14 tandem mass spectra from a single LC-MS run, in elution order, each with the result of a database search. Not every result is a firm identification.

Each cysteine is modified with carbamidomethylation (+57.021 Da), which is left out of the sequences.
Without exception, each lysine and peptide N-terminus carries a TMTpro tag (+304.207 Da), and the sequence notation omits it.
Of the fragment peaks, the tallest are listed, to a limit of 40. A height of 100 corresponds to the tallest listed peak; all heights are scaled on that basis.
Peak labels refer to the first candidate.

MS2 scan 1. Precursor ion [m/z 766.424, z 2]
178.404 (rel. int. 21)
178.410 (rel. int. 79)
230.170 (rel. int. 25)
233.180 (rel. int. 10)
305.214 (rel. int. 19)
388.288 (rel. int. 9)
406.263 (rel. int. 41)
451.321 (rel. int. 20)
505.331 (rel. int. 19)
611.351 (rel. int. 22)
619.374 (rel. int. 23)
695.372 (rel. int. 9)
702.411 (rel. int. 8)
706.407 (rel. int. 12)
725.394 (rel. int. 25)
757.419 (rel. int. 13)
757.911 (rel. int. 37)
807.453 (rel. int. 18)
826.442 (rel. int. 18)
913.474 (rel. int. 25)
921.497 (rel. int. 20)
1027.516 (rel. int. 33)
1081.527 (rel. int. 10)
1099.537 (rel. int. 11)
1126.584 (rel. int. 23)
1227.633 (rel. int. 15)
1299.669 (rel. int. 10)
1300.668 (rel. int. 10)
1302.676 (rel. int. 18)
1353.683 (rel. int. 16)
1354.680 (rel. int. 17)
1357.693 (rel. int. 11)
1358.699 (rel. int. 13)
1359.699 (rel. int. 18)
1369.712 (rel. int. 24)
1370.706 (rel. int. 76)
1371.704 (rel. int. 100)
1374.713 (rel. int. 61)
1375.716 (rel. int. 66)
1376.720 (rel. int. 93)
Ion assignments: 451.321 [y1] | 611.351 [y2] | 725.394 [y3] | 826.442 [y4] | 913.474 [y5] | 1027.516 [y6] | 1126.584 [y7] | 406.263 [b1] | 505.331 [b2] | 619.374 [b3] | 706.407 [b4] | 807.453 [b5] | 921.497 [b6] | 1081.527 [b7] | 757.419 [p-18^2] | 757.911 [p-17^2] | 305.214 [whole tag]
Shortlist:
  TVNSTNCK, probability 99%
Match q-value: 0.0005; Cleavage: one end was not made by the enzyme

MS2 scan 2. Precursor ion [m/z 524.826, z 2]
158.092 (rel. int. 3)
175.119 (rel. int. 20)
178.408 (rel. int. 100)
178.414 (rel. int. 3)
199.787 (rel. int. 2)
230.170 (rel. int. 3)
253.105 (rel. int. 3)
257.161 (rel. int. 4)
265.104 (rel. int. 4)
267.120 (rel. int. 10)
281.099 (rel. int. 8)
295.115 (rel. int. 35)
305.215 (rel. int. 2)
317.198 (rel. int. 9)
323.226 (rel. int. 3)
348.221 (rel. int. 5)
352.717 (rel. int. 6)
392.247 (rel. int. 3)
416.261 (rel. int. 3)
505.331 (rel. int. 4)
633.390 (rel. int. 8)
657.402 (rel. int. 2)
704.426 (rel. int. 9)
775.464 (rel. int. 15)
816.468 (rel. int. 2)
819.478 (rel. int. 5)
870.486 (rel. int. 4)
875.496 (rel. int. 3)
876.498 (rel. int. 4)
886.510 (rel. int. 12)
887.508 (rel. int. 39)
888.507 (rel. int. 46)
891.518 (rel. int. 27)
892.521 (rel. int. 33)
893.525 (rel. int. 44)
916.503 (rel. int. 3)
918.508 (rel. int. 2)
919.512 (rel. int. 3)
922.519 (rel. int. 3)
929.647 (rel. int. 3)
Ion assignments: 175.119 [y1] | 416.261 [y4] | 657.402 [y6] | 392.247 [b1] | 505.331 [b2] | 633.390 [b3] | 704.426 [b4] | 775.464 [b5] | 158.092 [y1-17] | 257.161 [y2-17] | 305.215 [whole tag]
Shortlist:
  SIQAAVR, probability 85%
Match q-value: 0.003; Cleavage: one end was not made by the enzyme

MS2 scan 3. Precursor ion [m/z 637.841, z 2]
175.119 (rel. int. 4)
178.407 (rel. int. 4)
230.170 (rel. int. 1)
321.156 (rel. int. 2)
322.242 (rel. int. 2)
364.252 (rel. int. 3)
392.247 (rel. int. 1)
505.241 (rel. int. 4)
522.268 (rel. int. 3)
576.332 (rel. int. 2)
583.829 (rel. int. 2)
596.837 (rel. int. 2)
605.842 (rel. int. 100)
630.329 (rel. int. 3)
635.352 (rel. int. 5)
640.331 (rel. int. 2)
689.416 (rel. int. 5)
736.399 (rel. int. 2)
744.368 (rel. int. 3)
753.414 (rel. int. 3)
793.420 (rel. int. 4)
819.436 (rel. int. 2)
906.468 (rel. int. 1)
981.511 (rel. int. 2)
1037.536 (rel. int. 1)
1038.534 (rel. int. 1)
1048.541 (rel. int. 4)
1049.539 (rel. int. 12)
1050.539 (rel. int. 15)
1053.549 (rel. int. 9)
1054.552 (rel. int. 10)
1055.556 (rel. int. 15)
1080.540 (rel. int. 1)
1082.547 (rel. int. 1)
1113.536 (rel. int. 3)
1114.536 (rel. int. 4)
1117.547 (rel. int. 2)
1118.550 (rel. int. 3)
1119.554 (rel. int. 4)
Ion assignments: 175.119 [y1] | 522.268 [y4] | 635.352 [y5] | 736.399 [y6] | 392.247 [b1] | 640.331 [b3] | 753.414 [b4] | 321.156 [y2-17] | 505.241 [y4-17] | 819.436 [y7-64] | 576.332 [b3-64] | 689.416 [b4-64] | 1082.547 [b7-18] | 364.252 [a1] | 605.842 [p-64^2]
Shortlist:
  SM[Oxidation]TLPSYR, probability 90%
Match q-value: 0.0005

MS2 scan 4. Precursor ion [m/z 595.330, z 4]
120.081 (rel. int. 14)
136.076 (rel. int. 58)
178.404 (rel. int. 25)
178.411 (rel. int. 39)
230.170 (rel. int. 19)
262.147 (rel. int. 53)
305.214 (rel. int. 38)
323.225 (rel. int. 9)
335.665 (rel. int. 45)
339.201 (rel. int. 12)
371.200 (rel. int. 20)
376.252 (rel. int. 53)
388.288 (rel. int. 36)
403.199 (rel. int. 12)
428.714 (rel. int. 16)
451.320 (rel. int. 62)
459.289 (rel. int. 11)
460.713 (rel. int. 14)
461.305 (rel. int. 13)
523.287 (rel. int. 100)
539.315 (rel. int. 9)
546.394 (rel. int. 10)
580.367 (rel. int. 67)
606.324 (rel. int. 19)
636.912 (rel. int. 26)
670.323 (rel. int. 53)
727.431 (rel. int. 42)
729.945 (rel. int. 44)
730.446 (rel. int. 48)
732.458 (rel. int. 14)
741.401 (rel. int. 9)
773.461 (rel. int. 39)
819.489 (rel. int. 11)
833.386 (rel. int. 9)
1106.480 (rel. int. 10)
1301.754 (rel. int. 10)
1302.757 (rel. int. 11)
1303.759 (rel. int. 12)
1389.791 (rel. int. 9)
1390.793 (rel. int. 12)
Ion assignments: 451.320 [y1] | 580.367 [y2] | 727.431 [y3] | 636.912 [y5^2] | 729.945 [y7^2] | 773.461 [y8^2] | 523.287 [b2] | 670.323 [b3] | 833.386 [b4] | 1106.480 [b7] | 606.324 [b3-64] | 546.394 [internal LK] | 732.458 [internal GELK] | 120.081 [immonium F] | 136.076 [immonium Y] | 305.214 [whole tag] | 730.446 [y7^2 M+1]
Shortlist:
  SMM[Oxidation]YSGELKFEK, probability 50%
  AMM[Dioxidation]YSGELKFEK, probability 25%
  AM[Dioxidation]MYSGELKFEK, probability 15%

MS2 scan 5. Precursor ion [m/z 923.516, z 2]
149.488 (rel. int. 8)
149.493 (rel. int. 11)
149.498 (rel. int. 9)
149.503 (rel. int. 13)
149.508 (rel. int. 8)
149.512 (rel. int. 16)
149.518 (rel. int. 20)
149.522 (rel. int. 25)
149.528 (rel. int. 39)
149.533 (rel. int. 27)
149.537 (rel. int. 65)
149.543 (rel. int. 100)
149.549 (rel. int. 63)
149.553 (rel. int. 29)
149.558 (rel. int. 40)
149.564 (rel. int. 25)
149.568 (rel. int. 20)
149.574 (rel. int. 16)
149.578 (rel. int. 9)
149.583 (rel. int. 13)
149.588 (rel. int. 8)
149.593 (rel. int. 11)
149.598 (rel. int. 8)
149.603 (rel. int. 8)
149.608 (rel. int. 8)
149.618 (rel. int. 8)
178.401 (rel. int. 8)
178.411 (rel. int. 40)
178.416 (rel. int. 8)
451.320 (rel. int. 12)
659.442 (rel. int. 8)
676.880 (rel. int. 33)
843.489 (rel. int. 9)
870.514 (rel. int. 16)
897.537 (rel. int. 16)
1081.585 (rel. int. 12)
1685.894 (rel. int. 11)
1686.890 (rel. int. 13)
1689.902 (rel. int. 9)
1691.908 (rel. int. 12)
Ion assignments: 451.320 [y1] | 1081.585 [y7-18]
Shortlist:
  SLNAGSLTMSEK, probability 55%

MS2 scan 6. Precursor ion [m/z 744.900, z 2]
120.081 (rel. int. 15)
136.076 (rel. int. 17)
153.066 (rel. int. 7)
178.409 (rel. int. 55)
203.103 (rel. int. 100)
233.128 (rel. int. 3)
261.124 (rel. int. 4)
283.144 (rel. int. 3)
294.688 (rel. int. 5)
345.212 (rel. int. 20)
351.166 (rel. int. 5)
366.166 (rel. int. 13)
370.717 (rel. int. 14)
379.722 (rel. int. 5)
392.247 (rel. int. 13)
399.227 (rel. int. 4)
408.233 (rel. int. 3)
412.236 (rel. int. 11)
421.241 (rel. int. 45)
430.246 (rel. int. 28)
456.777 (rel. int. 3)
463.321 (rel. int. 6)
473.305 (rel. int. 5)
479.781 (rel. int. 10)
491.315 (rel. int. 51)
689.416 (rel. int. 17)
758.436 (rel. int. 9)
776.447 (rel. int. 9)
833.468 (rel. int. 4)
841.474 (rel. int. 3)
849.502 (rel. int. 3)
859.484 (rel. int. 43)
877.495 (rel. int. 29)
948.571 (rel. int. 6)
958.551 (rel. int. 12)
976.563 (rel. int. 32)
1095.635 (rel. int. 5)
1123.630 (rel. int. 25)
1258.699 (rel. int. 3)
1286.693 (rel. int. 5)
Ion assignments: 203.103 [y2] | 366.166 [y3] | 392.247 [b1] | 491.315 [b2] | 689.416 [b4] | 776.447 [b5] | 877.495 [b6] | 976.563 [b7] | 1123.630 [b8] | 1286.693 [b9] | 473.305 [b2-18] | 758.436 [b5-18] | 859.484 [b6-18] | 958.551 [b7-18] | 463.321 [a2] | 849.502 [a6] | 948.571 [a7] | 1095.635 [a8] | 1258.699 [a9] | 233.128 [internal YP-28] | 261.124 [internal YP] | 120.081 [immonium F] | 136.076 [immonium Y]
Shortlist:
  SVPTSTVFYPS, probability 99%
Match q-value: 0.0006; Cleavage: one end was not made by the enzyme

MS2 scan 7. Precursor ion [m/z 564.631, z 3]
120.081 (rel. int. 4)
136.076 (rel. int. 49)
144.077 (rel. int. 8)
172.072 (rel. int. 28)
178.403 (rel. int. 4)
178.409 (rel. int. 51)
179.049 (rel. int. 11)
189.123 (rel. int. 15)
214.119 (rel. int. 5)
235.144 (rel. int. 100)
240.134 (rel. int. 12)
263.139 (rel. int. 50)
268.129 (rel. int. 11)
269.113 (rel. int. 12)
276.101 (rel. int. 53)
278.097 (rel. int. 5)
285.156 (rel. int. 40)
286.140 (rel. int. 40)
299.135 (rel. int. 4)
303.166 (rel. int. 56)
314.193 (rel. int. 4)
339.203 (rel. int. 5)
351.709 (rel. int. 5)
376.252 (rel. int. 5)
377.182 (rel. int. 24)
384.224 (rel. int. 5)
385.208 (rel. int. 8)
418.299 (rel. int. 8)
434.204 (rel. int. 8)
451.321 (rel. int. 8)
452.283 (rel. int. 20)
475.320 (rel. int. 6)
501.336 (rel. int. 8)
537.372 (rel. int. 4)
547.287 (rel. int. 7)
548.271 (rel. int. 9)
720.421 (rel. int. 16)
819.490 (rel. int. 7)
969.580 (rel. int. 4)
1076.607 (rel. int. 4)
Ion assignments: 179.049 [y1] | 276.101 [y2] | 376.252 [b1] | 475.320 [b2] | 720.421 [b5] | 819.490 [b6]
Shortlist:
  AVSTGVQAGIPMPC, probability 75%

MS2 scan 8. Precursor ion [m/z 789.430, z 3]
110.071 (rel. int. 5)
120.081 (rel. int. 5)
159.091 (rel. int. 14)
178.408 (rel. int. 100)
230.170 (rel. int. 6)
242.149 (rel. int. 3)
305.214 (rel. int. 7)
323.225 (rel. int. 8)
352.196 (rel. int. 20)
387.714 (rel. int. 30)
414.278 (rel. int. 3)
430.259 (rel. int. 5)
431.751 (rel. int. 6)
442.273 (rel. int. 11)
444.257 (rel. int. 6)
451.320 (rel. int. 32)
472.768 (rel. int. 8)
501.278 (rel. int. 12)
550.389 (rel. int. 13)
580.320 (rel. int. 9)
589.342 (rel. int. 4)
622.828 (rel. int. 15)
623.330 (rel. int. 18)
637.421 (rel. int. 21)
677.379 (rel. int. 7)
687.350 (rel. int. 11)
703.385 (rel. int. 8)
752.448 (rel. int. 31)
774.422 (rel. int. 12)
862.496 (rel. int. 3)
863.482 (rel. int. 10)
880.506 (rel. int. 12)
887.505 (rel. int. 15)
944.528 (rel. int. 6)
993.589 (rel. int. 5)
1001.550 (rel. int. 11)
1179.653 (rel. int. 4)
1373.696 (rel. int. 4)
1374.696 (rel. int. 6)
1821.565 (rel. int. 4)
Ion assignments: 451.320 [y1] | 550.389 [y2] | 637.421 [y3] | 752.448 [y4] | 880.506 [y5] | 993.589 [y6] | 1179.653 [y8] | 442.273 [b1] | 589.342 [b2] | 703.385 [b3] | 352.196 [b3^2] | 774.422 [b4] | 387.714 [b4^2] | 887.505 [b5] | 444.257 [b5^2] | 944.528 [b6] | 472.768 [b6^2] | 1001.550 [b7] | 501.278 [b7^2] | 622.828 [b9^2] | 1373.696 [b10] | 687.350 [b10^2] | 862.496 [y5-18] | 863.482 [y5-17] | 431.751 [y5-18^2] | 414.278 [a1] | 242.149 [internal LQ] | 110.071 [immonium H] | 120.081 [immonium F] | 159.091 [immonium W] | 305.214 [whole tag] | 623.330 [b9^2 M+1] | 1374.696 [b10 M+1]
Shortlist:
  HFNALGGWGELQN[Deamidated]SVK, probability 99%
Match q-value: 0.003

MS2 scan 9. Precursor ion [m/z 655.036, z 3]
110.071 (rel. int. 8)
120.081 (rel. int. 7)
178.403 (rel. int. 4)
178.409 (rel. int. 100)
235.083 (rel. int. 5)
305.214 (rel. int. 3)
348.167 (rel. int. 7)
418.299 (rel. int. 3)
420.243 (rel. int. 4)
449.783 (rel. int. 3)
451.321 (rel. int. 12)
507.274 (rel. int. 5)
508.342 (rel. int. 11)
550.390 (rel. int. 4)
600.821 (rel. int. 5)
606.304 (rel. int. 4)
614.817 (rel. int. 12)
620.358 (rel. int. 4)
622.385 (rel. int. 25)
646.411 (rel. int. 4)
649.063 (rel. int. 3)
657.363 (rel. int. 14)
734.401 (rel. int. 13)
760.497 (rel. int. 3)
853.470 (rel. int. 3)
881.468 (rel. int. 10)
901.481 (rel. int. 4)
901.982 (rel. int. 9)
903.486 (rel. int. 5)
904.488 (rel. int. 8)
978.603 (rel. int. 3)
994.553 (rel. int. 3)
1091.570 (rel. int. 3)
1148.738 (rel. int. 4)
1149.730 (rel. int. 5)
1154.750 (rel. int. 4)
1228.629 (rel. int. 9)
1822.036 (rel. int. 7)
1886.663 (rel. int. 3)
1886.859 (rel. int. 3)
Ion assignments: 451.321 [y1] | 508.342 [y2] | 622.385 [y3] | 420.243 [b1] | 507.274 [b2] | 620.358 [b3] | 734.401 [b4] | 881.468 [b5] | 994.553 [b6] | 1091.570 [b7] | 1228.629 [b8] | 614.817 [b8^2] | 606.304 [b8-17^2] | 853.470 [a5] | 348.167 [internal LD[Dehydrated]H] | 110.071 [immonium H] | 120.081 [immonium F] | 305.214 [whole tag]
Shortlist:
  DSINFLD[Dehydrated]HINGK, probability 90%
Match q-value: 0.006

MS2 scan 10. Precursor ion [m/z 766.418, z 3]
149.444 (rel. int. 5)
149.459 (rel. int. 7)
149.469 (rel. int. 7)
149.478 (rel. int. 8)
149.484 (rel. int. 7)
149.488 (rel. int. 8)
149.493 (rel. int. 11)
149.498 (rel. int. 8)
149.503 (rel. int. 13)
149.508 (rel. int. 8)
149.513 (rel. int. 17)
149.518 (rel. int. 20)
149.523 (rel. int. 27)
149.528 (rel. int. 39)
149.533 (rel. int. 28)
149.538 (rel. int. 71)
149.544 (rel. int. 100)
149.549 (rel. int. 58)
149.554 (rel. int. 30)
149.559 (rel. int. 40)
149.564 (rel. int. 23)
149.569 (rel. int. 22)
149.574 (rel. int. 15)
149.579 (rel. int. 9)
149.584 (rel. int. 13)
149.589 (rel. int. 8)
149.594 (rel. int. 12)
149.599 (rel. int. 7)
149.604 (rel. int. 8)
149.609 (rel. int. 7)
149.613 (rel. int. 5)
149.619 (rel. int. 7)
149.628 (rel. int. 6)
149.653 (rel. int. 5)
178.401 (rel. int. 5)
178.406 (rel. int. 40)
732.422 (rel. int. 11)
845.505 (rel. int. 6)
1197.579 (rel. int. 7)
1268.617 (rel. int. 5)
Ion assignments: 1197.579 [y10] | 1268.617 [y11] | 732.422 [b5] | 845.505 [b6]
Shortlist:
  ALAGDILAAGQDAHCQLLR, probability 60%

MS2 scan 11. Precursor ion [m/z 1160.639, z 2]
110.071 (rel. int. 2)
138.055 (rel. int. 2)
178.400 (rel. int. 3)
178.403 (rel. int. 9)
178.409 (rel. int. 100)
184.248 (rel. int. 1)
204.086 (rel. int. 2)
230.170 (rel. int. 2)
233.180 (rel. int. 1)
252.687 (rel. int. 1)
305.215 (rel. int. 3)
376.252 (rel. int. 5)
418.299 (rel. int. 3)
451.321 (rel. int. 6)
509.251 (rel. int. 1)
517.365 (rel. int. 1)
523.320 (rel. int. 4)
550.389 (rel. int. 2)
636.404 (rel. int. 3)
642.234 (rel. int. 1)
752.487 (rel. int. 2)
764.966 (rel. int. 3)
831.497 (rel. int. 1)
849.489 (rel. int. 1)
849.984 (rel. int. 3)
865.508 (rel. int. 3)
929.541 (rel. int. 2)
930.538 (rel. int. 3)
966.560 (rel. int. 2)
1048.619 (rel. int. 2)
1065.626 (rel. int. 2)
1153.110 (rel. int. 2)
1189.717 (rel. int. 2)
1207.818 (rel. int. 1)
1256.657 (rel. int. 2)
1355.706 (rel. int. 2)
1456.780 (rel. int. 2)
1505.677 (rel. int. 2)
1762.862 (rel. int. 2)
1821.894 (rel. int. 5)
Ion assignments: 451.321 [y1] | 550.389 [y2] | 752.487 [y4] | 376.252 [b1] | 523.320 [b2] | 636.404 [b3] | 865.508 [b5] | 966.560 [b6] | 1065.626 [b7] | 305.215 [whole tag]
Shortlist:
  AFLTQTVCLDDTTVK, probability 99%
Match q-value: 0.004; Cleavage: one end was not made by the enzyme

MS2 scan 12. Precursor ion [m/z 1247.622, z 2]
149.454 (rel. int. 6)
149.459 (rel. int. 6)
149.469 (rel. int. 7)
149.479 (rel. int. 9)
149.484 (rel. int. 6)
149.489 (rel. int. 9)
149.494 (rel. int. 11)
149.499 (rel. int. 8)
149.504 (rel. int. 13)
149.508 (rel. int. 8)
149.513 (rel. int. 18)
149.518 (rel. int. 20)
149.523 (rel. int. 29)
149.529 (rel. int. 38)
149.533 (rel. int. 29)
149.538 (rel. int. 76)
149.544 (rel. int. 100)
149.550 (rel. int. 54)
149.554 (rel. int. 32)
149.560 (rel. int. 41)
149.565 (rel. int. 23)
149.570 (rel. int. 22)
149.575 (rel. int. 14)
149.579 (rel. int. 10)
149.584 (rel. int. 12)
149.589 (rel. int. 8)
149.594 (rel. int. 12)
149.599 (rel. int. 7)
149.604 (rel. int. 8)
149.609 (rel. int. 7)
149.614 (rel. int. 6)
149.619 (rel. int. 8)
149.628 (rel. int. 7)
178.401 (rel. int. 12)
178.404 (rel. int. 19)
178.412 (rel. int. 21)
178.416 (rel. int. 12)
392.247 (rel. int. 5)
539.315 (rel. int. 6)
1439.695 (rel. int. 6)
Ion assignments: 392.247 [b1] | 539.315 [b2]
Shortlist:
  SFPCIFGPGENQPLSPEASR, probability 45%

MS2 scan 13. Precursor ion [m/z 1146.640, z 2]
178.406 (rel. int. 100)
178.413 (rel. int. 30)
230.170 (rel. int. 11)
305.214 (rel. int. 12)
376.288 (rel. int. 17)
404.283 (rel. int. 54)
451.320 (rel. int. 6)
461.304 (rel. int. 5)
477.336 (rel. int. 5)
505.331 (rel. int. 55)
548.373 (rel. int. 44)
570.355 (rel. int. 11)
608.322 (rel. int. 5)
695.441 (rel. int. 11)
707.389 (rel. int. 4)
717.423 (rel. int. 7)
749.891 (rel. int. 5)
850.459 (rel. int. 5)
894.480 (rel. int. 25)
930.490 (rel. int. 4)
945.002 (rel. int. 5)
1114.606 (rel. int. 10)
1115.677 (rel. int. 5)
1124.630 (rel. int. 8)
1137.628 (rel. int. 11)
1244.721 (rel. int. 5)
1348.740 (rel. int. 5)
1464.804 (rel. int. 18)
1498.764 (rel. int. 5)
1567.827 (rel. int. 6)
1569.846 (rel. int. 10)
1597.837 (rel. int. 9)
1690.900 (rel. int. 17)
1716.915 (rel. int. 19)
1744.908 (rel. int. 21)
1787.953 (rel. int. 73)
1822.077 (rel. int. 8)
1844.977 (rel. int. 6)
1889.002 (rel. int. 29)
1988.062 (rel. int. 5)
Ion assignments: 451.320 [y1] | 548.373 [y2] | 695.441 [y3] | 1244.721 [y8] | 1464.804 [y10] | 1690.900 [y12] | 1787.953 [y13] | 894.480 [y13^2] | 1889.002 [y14] | 945.002 [y14^2] | 404.283 [b1] | 505.331 [b2] | 1498.764 [b11] | 1597.837 [b12] | 1744.908 [b13] | 376.288 [a1] | 477.336 [a2] | 1569.846 [a12] | 1716.915 [a13] | 1137.628 [p-18^2] | 305.214 [whole tag]
Shortlist:
  VTPPEGYEVVTVFPK with a sodium ion in place of a proton (+21.982 Da) (unlocalised), probability 90%

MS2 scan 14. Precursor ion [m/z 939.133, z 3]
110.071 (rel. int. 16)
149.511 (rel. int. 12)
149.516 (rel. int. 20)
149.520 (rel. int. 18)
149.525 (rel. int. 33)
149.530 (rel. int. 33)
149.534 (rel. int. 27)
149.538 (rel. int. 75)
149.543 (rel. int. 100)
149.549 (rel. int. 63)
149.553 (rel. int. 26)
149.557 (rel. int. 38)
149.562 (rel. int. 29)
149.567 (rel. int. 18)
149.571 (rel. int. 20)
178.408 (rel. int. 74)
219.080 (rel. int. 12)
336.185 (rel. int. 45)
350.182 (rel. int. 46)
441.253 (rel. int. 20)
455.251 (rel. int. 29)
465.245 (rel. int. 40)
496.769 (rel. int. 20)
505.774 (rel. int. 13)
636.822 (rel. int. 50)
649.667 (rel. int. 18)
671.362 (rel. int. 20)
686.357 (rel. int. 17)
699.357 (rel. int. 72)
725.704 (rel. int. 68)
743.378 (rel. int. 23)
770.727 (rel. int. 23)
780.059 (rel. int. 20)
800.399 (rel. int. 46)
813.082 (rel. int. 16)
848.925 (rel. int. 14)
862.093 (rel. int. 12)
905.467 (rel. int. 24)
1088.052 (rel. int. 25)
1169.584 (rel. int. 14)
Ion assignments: 465.245 [b1] | 699.357 [b3] | 350.182 [b3^2] | 455.251 [b5^2] | 505.774 [b6^2] | 636.822 [b8^2] | 686.357 [b9^2] | 743.378 [b10^2] | 800.399 [b11^2] | 848.925 [b12^2] | 905.467 [b13^2] | 1088.052 [b16^2] | 1169.584 [b17^2] | 496.769 [b6-18^2] | 671.362 [a3] | 110.071 [immonium H]
Shortlist:
  CPHPLTFDVNNPLHLDYVM[Oxidation]AAA, probability 99%
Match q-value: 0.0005; Cleavage: one end was not made by the enzyme

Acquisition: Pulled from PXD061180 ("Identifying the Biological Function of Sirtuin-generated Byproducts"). Sample species: Homo sapiens. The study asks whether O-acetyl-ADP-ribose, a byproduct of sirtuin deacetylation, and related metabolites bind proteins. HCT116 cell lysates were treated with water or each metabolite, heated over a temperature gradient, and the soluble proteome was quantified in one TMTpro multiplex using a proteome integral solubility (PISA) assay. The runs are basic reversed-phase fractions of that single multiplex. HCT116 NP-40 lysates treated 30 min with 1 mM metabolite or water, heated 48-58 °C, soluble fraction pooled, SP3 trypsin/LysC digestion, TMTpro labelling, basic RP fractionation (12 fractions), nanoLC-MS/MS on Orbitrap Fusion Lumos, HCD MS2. Recorded for this sample: strain: HCT116; material: cell lysate; extract: soluble fraction after 48-58 °C heat gradient; multiplexed treatments: water control, O-acetyl-ADP-ribose, ADP-ribose, nicotinamide, NAD, AMP (1 mM each). Cleavage enzyme: trypsin. Run on Orbitrap Fusion Lumos, fragmented with HCD.